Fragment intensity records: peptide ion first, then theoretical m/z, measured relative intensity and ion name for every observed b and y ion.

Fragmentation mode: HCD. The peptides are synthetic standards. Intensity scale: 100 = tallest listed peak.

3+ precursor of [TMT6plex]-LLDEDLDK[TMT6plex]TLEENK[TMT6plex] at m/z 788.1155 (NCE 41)
343.25	100	b1
376.28	40	y1
456.34	29	b2
490.32	35	y2
571.37	68	b3
619.36	24	y3
660.40	26	y7 2+
700.41	12	b4
700.91	6	b8 2+
717.91	2	y8 2+
748.40	18	y4
751.43	5	b9 2+
774.46	9	y9 2+
807.97	2	b10 2+
815.43	42	b5
831.97	1	y10 2+
861.49	13	y5
872.49	4	b11 2+
896.49	4	y11 2+
928.52	7	b6
937.01	1	b12 2+
954.00	2	y12 2+
962.54	13	y6
1010.55	3	y13 2+
1043.55	25	b7

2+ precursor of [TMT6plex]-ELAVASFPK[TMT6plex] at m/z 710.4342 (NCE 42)
359.21	88	b1
376.28	23	y1
472.30	48	b2
473.33	100	y2
543.33	63	b3
620.40	9	y3
642.40	28	b4
707.43	10	y4
713.44	21	b5
778.47	10	y5
800.47	15	b6
877.53	4	y6
947.54	2	b7
948.57	4	y7
1061.66	2	y8

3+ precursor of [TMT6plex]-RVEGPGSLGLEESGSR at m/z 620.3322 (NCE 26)
175.12	16	y1
193.64	3	b1 2+
243.17	4	b2 2+
307.69	48	b3 2+
319.17	7	y3
336.21	11	b4 2+
384.73	7	b5 2+
406.20	55	y4
413.24	7	b6 2+
456.76	31	b7 2+
513.30	59	b8 2+
535.25	43	y5
541.81	37	b9 2+
598.35	47	b10 2+
662.87	62	b11 2+
664.29	49	y6
727.40	100	b12 2+
770.91	14	b13 2+
777.37	17	y7
799.42	15	b14 2+
834.40	69	y8
842.94	28	b15 2+
912.51	7	b7
947.48	13	y9
1245.61	16	y13

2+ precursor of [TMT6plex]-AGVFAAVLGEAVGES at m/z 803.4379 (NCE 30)
235.09	3	y2
292.11	5	y3
391.18	10	y4
457.30	6	b3
462.22	5	y5
604.37	7	b4
648.28	1	y7
675.40	12	b5
746.44	57	b6
761.37	3	y8
845.51	100	b7
958.59	38	b8
1015.61	12	b9
1144.66	18	b10
1215.69	18	b11
1314.76	5	b12
1371.78	2	b13

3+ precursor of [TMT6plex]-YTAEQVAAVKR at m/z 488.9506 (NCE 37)
175.12	93	y1
237.16	5	y4 2+
272.68	11	y5 2+
303.21	7	y2
393.23	14	b1
402.28	17	y3
473.32	44	y4
494.28	44	b2
544.36	100	y5
565.32	94	b3
643.42	39	y6
694.36	96	b4
771.48	8	y7
822.42	60	b5
921.49	4	b6

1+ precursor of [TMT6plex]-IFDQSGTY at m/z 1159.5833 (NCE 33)
343.25	44	b1
490.32	22	b2
605.35	100	b3
733.41	27	b4
820.44	17	b5
877.46	14	b6
978.51	14	b7

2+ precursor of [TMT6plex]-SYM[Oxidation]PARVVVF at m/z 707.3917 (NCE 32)
166.09	12	y1
265.15	24	y2
317.20	44	b1
476.25	30	b6 2+
480.27	41	b2
525.78	18	b7 2+
575.32	62	b8 2+
619.39	9	y5
624.85	100	b9 2+
627.30	67	b3
787.48	76	y7
795.39	6	b5
1097.58	18	y9
1149.63	6	b8

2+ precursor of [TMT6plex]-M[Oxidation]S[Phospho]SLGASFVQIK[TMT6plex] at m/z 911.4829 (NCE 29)
376.28	100	y1
377.21	13	b1
489.36	34	y2
544.20	17	b2
617.42	38	y3
716.49	20	y4
744.32	19	b4
950.59	30	y6
1021.62	17	y7
1078.65	53	y8
1191.73	18	y9
1205.55	9	b9
1278.76	47	y10
1333.61	8	b10

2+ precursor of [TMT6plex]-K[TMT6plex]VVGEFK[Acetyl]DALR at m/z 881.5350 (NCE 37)
175.12	53	y1
288.20	6	y2
359.24	100	y3
474.27	7	y4
486.32	16	b5 2+
559.85	5	b6 2+
587.43	42	b1
644.91	5	b7 2+
686.50	18	b2
702.42	49	b8 2+
737.94	14	b9 2+
785.56	15	b3
791.44	18	y6
971.63	11	b5
977.51	9	y8
1076.57	9	y9
1118.70	4	b6
1175.64	16	y10
1403.83	8	b8

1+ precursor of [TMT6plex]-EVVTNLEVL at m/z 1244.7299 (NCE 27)
359.21	14	b1
458.28	27	b2
557.35	50	b3
658.40	27	b4
772.44	42	b5
885.52	60	b6
1014.57	100	b7
1113.64	94	b8

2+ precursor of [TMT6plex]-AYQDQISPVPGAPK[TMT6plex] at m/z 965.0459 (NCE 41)
301.21	46	b1
376.28	22	y1
464.27	29	b2
473.33	100	y2
544.37	9	y3
592.33	19	b3
601.39	7	y4
698.44	55	y5
707.36	81	b4
797.51	1	y6
835.41	45	b5
894.56	2	y7
948.50	11	b6
981.59	1	y8
1035.53	9	b7
1132.58	2	b8
1231.65	2	b9